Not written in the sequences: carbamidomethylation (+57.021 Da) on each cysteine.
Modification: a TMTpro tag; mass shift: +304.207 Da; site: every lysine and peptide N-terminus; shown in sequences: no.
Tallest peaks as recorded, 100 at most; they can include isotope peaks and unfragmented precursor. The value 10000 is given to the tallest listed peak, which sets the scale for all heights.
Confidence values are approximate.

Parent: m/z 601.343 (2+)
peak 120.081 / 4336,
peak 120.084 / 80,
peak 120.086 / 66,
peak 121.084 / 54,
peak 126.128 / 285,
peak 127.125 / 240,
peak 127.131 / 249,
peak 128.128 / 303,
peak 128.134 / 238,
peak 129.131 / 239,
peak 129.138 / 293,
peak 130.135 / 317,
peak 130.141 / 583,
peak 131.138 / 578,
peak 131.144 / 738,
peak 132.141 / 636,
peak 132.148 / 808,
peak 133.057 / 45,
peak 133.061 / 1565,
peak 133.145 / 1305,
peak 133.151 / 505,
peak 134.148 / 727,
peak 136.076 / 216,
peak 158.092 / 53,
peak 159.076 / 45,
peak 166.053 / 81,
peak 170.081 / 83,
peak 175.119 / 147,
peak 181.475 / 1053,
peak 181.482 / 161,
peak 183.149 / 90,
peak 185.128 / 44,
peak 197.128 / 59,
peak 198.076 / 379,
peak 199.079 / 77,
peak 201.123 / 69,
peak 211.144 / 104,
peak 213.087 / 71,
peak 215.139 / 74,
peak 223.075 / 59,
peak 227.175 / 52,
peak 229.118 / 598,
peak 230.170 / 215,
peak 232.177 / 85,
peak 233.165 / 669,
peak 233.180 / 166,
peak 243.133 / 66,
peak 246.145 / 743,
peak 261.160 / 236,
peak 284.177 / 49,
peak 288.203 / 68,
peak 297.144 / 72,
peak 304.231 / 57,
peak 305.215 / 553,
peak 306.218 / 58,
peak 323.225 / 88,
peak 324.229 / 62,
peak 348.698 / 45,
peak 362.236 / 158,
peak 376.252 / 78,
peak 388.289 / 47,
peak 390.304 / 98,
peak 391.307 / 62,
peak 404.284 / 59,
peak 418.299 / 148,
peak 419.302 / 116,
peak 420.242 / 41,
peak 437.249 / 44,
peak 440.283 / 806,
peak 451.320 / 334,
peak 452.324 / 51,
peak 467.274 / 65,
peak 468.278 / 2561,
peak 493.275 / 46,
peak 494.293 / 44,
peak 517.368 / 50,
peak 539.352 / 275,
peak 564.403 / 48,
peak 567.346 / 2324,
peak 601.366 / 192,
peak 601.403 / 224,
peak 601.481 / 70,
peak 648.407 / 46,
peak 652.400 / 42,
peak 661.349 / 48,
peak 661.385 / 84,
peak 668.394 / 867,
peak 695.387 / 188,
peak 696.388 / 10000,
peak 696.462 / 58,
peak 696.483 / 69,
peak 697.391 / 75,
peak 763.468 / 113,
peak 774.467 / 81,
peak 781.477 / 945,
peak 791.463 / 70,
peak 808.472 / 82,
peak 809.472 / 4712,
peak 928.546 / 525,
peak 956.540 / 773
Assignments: 120.081 = immonium F, 121.084 = immonium F M+1, 126.128 = tag reporter, 127.125 = tag reporter, 127.131 = tag reporter, 128.128 = tag reporter, 128.134 = tag reporter, 129.131 = tag reporter, 129.138 = tag reporter, 130.135 = tag reporter, 130.141 = tag reporter, 131.138 = tag reporter, 131.144 = tag reporter, 132.141 = tag reporter, 132.148 = tag reporter, 133.145 = tag reporter, 133.151 = tag reporter, 134.148 = tag reporter, 136.076 = immonium Y, 215.139 = internal EL-CO, 229.118 = y2-NH3, 233.165 = internal LF-CO, 243.133 = internal EL, 246.145 = y2, 261.160 = internal LF, 305.215 = intact tag, 306.218 = intact tag M+1, 440.283 = a1, 468.278 = b1, 539.352 = a2, 567.346 = b2, 668.394 = a3, 696.388 = b3, 697.391 = b3 M+1, 781.477 = a4, 791.463 = b4-H2O, 809.472 = b4, 928.546 = a5, 956.540 = b5
Best hit: YVELFLN
Certainty: good, 95%
Could also be: none found
Molecular formula: C52[13C]7H89N9[15N]2O15
Calculated mass: 1200.6715 Da
Intensity explained: 83%
Cleavages seen: 5 of 6
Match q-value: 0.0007

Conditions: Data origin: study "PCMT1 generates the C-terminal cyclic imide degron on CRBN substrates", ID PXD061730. Species listed for the study: Homo sapiens and Mus musculus. Sample conditions: run type: fraction series; material: hippocampus; tmt channels: wild type and Crbn knockout mice (4 each); fraction: 4. Protein cleavage by trypsin. How were the spectra acquired? On Orbitrap Eclipse, using HCD.